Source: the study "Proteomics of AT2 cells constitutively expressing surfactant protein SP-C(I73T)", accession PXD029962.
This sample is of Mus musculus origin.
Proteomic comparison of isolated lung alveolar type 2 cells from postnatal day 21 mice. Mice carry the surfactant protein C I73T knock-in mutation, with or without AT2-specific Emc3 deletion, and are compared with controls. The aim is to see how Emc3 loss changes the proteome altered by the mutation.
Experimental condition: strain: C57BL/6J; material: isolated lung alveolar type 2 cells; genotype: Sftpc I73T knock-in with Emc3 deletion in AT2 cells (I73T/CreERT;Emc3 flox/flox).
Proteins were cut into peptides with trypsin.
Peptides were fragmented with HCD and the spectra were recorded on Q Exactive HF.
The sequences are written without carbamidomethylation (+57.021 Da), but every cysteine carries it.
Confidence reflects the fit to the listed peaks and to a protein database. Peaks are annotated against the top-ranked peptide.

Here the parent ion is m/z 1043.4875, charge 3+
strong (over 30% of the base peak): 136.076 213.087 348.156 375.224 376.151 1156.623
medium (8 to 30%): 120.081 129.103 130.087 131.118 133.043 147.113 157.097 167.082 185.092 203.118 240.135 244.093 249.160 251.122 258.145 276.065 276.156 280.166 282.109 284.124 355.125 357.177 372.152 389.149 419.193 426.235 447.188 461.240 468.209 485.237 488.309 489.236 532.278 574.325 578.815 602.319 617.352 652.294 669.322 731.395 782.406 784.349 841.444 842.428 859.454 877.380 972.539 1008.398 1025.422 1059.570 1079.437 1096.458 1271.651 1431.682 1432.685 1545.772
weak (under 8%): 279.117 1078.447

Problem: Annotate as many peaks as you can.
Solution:
* 1156.623 = y10
* 213.087 = internal PD
* 376.151 = internal PDY
* 136.076 = imm. Y
* 375.224 = y3
* 258.145 = y2-18
* 859.454 = y7
* 731.395 = y6
* 185.092 = internal PS
* 489.236 = internal PDYI
* 276.065 = internal CD
* 276.156 = y2
* 1271.651 = y11
* 669.322 = internal PSIQNE
* 488.309 = y4
* 284.124 = internal APD
* 147.113 = y1
* 1096.458 = b10
* 1079.437 = b10-17
* 1059.570 = y9
* 426.235 = internal PSIQ
* 578.815 = y10^2
* 1432.685 = y12+i
* 842.428 = y7-17
* 129.103 = y1-18
* 389.149 = internal LCD
* 372.152 = internal QNE
* 1431.682 = y12
* 357.177 = internal NEI
* 972.539 = y8
* 251.122 = a2
* 120.081 = imm. F
* 485.237 = internal IQNE
* 130.087 = y1-17
* 244.093 = internal NE
* 617.352 = y5
* 602.319 = internal PDYIL
* 1008.398 = b9-17
* 447.188 = internal APDY
* 841.444 = y7-18
* 167.082 = internal PS-18
* 157.097 = internal PS-28
* 133.043 = imm. C(cam)
* 1025.422 = b9
* 1078.447 = b10-18
* 279.117 = b2

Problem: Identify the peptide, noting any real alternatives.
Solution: FMNSGQTCVAPDYILCDPSIQNEIVEK
Assignment confidence: 99%
Alternative assignments: none

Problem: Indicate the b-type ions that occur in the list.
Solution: b2, b9 and b10.

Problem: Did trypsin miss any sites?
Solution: There are none.

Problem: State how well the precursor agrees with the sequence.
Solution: Compared with the calculated m/z (1043.4840), the error amounts to +3.4 ppm.

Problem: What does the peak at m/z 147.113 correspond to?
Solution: The ion y1 accounts for m/z 147.113: the last residue (K), charge 1+.